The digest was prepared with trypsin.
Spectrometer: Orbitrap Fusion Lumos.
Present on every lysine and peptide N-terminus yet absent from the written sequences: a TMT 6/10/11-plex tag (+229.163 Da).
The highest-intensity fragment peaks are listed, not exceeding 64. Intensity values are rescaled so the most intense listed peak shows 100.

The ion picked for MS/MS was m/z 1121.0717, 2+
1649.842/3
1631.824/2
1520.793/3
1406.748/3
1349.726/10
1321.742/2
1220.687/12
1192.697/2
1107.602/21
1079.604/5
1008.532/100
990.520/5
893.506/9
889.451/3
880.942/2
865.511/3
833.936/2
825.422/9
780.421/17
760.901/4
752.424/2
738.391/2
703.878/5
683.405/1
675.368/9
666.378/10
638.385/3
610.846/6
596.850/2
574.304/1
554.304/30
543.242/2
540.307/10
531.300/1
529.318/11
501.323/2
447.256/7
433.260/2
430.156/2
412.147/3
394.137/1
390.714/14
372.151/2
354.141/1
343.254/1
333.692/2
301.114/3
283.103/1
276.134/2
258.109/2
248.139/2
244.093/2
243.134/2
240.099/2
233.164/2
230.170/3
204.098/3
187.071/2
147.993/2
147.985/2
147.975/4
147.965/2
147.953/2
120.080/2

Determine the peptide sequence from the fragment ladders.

The neutral mass of the precursor (m/z 1121.0717, 2+) is 2240.129 Da.

Reading the b ions from the N-terminus, with a proton (1.007) as the start:
b1 343.254: +342.247 = L/I with the terminal +229.16
b? 529.318: +186.064 = a gap that could be W, or A + D, or E + G
b? 666.378: +137.060 = H
b? 780.421: +114.043 = N
b? 893.506: +113.085 = L/I
b? 1008.532: +115.026 = D
b? 1107.602: +99.070 = V
b? 1220.687: +113.085 = L/I
b? 1349.726: +129.039 = E
b? 1406.748: +57.022 = G
b? 1520.793: +114.045 = N
b? 1649.842: +129.049 = E
MH+ - H2O - last b ion: 573.28 = an open gap

These steps get as far as L(186.064 Da)HNLDVLEGNE(573.28 Da), leaving the gaps open. Mass does not tell L from I, so L stands for either.

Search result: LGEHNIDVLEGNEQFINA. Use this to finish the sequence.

186.064: GE, 186.064 by calculation
573.28: QFINA, 573.291 by calculation
Whole peptide: calculated 2240.128 Da, measured 2240.129.

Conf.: very strong
Peak labels: 204.098 (y2) | 343.254 (b1) | 529.318 (b3) | 666.378 (b4) | 780.421 (b5) | 893.506 (b6) | 1008.532 (b7) | 1107.602 (b8) | 1220.687 (b9) | 610.846 (b9^2) | 1349.726 (b10) | 675.368 (b10^2) | 1406.748 (b11) | 703.878 (b11^2) | 1520.793 (b12) | 760.901 (b12^2) | 1649.842 (b13) | 825.422 (b13^2) | 889.451 (b14^2) | 187.071 (y2-NH3) | 990.520 (b7-H2O) | 1631.824 (b13-H2O) | 880.942 (b14-NH3^2) | 501.323 (a3) | 638.385 (a4) | 752.424 (a5) | 865.511 (a6) | 1079.604 (a8) | 1192.697 (a9) | 240.099 (internal-EQ-H2O) | 243.134 (internal-LE) | 244.093 (internal-NE) | 248.139 (internal-QF-CO) | 258.109 (internal-EQ) | 276.134 (internal-QF) | 283.103 (internal-EGN-H2O) | 301.114 (internal-EGN) | 354.141 (internal-NEQ-H2O) | 372.151 (internal-NEQ) | 430.156 (internal-EGNE) | 120.080 (imm(F)) | 230.170 (cleaved tag)